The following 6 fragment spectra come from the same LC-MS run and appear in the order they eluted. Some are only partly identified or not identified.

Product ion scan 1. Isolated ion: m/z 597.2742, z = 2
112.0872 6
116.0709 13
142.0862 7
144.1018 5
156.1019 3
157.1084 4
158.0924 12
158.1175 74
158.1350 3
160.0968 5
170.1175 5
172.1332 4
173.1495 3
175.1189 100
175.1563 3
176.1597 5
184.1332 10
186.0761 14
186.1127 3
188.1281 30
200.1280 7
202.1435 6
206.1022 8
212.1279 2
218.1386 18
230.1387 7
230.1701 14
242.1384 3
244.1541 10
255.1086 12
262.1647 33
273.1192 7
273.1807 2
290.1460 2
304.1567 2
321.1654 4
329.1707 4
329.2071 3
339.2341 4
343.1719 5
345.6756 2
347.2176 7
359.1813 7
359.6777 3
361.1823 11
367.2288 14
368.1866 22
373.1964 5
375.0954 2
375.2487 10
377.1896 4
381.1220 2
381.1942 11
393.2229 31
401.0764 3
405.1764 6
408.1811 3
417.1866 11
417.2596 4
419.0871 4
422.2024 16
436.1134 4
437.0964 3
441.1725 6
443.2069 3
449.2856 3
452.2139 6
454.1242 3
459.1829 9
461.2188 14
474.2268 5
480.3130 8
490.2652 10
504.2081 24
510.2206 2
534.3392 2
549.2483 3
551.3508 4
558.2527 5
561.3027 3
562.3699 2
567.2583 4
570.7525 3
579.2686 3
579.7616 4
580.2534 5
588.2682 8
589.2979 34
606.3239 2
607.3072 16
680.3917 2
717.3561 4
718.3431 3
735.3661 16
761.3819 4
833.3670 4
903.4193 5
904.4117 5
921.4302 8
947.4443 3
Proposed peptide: [+229.1629]-HIAEDADR + a calcium ion in place of two protons (+37.947 Da) (site open) (prob. 90%)
Protein's organism: Mus musculus | Observed mass: 1192.534 Da
Peak assignments: immonium R-NH3 112.0872, y1-H2O+ 157.1084, y1-NH3+ 158.0924, y1+ 175.1189, cleaved tag 230.1701, y2-NH3+ 273.1192, y2+ 290.1460, a1+ 339.2341, y3-H2O+ 343.1719, b4++ 359.6777, y3+ 361.1823, b1+ 367.2288, b5-H2O++ 408.1811, b5++ 417.1866, y4-NH3+ 459.1829, b2+ 480.3130, b7++ 510.2206, b3+ 551.3508, precursor-H2O++ 588.2682, b4+ 718.3431, b5+ 833.3670, b6+ 904.4117

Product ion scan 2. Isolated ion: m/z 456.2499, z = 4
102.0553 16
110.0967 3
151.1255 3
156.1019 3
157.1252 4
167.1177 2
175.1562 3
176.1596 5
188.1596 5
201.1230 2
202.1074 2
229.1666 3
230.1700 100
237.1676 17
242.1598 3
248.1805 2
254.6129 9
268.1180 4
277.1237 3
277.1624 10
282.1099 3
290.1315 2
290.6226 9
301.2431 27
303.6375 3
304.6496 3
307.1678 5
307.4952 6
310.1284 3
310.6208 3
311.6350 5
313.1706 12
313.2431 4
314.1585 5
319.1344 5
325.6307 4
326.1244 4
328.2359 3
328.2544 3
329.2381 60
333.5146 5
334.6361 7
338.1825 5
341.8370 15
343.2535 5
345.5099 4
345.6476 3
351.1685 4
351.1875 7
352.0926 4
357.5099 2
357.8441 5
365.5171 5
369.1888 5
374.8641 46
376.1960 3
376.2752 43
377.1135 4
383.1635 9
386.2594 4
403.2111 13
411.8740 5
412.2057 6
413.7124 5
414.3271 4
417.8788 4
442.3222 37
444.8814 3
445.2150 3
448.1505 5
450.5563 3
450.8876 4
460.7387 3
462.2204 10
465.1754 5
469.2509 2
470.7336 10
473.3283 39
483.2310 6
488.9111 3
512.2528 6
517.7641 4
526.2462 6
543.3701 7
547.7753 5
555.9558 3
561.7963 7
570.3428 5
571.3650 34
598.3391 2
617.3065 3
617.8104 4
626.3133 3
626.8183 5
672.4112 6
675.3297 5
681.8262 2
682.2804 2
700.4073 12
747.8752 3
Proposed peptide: unidentified
Observed mass: 1820.970 Da

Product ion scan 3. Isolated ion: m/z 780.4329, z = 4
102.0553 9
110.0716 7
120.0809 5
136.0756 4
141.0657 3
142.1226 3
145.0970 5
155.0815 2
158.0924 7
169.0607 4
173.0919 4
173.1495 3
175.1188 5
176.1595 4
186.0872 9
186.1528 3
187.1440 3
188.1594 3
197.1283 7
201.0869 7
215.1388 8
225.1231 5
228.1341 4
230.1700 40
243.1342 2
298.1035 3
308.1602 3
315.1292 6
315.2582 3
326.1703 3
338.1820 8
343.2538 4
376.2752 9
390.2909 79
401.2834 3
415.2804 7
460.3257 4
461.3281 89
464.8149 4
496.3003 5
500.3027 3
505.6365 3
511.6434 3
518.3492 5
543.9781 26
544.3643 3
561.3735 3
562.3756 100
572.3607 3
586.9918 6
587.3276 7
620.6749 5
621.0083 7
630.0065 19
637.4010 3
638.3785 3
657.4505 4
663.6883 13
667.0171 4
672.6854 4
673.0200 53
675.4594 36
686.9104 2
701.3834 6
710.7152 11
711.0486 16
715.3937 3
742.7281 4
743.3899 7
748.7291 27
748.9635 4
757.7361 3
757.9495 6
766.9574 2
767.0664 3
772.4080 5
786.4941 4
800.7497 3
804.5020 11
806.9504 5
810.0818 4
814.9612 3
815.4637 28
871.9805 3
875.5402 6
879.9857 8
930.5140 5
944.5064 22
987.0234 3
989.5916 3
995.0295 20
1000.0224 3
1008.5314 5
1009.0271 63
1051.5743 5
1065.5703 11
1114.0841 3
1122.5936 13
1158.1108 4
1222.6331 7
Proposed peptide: not identified
Observed mass: 3117.702 Da

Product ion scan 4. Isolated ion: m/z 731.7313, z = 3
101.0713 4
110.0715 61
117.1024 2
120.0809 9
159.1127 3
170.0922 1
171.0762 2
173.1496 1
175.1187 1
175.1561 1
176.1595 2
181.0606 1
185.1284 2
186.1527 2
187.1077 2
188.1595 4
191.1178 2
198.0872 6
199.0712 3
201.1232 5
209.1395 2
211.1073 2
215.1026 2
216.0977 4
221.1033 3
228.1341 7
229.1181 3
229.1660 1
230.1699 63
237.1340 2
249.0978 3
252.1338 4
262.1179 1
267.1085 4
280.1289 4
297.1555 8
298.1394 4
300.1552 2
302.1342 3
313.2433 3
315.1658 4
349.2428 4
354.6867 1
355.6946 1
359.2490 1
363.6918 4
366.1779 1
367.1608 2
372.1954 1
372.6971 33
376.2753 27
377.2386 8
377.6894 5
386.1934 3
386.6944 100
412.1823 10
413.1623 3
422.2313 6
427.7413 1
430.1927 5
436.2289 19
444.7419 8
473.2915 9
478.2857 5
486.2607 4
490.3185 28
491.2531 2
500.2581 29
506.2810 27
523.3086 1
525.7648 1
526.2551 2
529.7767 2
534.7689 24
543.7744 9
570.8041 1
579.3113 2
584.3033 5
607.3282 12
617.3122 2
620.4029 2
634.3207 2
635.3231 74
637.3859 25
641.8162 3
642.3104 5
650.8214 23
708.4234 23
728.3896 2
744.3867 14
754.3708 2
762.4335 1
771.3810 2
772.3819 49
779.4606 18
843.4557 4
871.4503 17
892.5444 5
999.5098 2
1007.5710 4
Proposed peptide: [+229.1629]-FEEHVQSVDIAAFNK[+229.1629] selected as M+1 (prob. 90%)
Explained intensity: 85% | Observed mass: 2192.172 Da (M+1 peak)
Peak assignments: immonium Q 101.0713, immonium H 110.0715, immonium F 120.0809, int(SV-CO) 159.1127, int(IA) 185.1284, int(SV) 187.1077, int(QS-H2O) 198.0872, int(DI-CO) 201.1232, int(HV-CO) 209.1395, int(VD) 215.1026, int(QS) 216.0977, int(VQ) 228.1341, int(DI) 229.1181, cleaved tag 230.1699, int(HV) 237.1340, int(EH-H2O) 249.0978, int(FN) 262.1179, int(EH) 267.1085, int(VQS-H2O) 297.1555, int(DIA) 300.1552, int(SVD) 302.1342, int(VQS) 315.1658, a1+ 349.2428, y1-NH3+ 359.2490, int(EHV) 366.1779, y1+ 376.2753, b1+ 377.2386, b4-H2O++ 377.6894, b4++ 386.6944, int(QSVD) 430.1927, b5++ 436.2289, y2-NH3+ 473.2915, a2+ 478.2857, y2+ 490.3185, b6-H2O++ 491.2531, b6++ 500.2581, b2+ 506.2810, b7-H2O++ 534.7689, b7++ 543.7744, b8-H2O++ 584.3033, a3+ 607.3282, b3-H2O+ 617.3122, b3+ 635.3231, y3+ 637.3859, b9-H2O++ 641.8162, b9-NH3++ 642.3104, b9++ 650.8214, y4+ 708.4234, a4+ 744.3867, b4-H2O+ 754.3708, y5-NH3+ 762.4335, b4+ 772.3819, y5+ 779.4606, a5+ 843.4557, b5+ 871.4503, y6+ 892.5444, b6+ 999.5098, y7+ 1007.5710

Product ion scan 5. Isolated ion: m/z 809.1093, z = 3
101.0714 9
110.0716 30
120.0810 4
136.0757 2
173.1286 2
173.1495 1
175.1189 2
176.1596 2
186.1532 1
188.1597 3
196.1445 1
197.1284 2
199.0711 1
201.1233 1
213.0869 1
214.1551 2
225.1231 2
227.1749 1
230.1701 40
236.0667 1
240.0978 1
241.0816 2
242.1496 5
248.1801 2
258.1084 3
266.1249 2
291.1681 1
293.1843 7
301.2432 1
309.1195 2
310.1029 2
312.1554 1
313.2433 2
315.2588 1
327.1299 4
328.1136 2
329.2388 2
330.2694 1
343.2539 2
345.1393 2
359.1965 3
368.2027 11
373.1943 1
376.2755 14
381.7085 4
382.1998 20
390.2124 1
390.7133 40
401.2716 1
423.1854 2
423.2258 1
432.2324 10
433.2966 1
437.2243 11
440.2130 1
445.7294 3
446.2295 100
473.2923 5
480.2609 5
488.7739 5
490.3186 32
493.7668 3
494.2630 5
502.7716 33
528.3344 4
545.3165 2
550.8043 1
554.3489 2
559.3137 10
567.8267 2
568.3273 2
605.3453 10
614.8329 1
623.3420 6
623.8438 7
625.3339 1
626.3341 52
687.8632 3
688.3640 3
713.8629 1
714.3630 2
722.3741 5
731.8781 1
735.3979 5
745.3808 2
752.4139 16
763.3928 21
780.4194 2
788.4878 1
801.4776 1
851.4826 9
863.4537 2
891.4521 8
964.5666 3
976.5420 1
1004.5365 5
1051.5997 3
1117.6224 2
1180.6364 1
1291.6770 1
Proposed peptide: [+229.1629]-LEGD[-18.0106]HQLLQESLVFDNK[+229.1629] (prob. 75%); or [+229.1629]-LE[-18.0106]GDHQLLQESLVFDNK[+229.1629] (prob. 15%)
The site of the modification is ambiguous.
Protein's organism: Mus musculus | Observed mass: 2424.306 Da
Peak assignments for the first candidate: immonium Q 101.0714, immonium H 110.0716, immonium F 120.0810, int(SL-CO) 173.1286, int(SL) 201.1233, int(QL-CO) 214.1551, int(LL) 227.1749, cleaved tag 230.1701, int(QE-H2O) 240.0978, int(QL) 242.1496, int(QE) 258.1084, int(HQ) 266.1249, a1+ 315.2588, int(QES-H2O) 327.1299, b1+ 343.2539, int(QES) 345.1393, b5-H2O++ 373.1943, y1+ 376.2755, b5++ 382.1998, b6-H2O++ 437.2243, b6++ 446.2295, y2-NH3+ 473.2923, y2+ 490.3186, b7-H2O++ 493.7668, b7-NH3++ 494.2630, b7++ 502.7716, b8-NH3++ 550.8043, b8++ 559.3137, y3+ 605.3453, b9-NH3++ 614.8329, b9++ 623.3420, b9++ isotope 623.8438, b4+ 626.3341, b10++ 687.8632, b10++ isotope 688.3640, b11-H2O++ 722.3741, a5+ 735.3979, b5-H2O+ 745.3808, y4+ 752.4139, b5+ 763.3928, y5+ 851.4826, a6+ 863.4537, b6+ 891.4521, y6+ 964.5666, a7+ 976.5420, b7+ 1004.5365, y7+ 1051.5997, b8+ 1117.6224, y8+ 1180.6364, y9-NH3+ 1291.6770

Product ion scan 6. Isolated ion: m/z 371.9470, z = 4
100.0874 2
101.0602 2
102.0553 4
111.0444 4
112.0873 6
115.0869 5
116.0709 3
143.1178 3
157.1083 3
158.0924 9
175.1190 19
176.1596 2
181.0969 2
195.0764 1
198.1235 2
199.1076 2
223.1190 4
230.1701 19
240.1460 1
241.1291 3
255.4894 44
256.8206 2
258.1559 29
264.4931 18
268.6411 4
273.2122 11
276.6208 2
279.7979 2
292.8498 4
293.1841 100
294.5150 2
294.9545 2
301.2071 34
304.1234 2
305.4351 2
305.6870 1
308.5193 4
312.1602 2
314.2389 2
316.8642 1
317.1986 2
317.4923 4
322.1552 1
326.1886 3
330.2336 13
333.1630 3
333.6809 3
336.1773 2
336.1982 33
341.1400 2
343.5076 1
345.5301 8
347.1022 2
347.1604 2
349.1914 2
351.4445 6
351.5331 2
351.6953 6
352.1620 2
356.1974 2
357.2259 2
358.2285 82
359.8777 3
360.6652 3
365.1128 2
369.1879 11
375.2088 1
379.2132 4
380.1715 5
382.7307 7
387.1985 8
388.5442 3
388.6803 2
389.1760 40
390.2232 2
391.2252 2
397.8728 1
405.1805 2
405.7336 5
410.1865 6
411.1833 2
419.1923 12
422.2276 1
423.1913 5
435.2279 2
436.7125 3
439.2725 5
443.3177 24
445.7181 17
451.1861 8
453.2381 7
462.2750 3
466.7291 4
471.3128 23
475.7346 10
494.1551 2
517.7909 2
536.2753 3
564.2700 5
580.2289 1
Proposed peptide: unidentified
Observed mass: 1483.759 Da

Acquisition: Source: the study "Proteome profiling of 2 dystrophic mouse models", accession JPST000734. This one is from Mus musculus. The sample: strain: C57BL/6 background; material: tibialis anterior muscle; health: mixed: healthy and Duchenne muscular dystrophy models; multiplexed genotypes: wild type, mdx, mdx52 (3 mice each); fraction: IEF fraction 51. Digestion of the proteins employed trypsin. MS instrument: Q Exactive | fragmentation: HCD.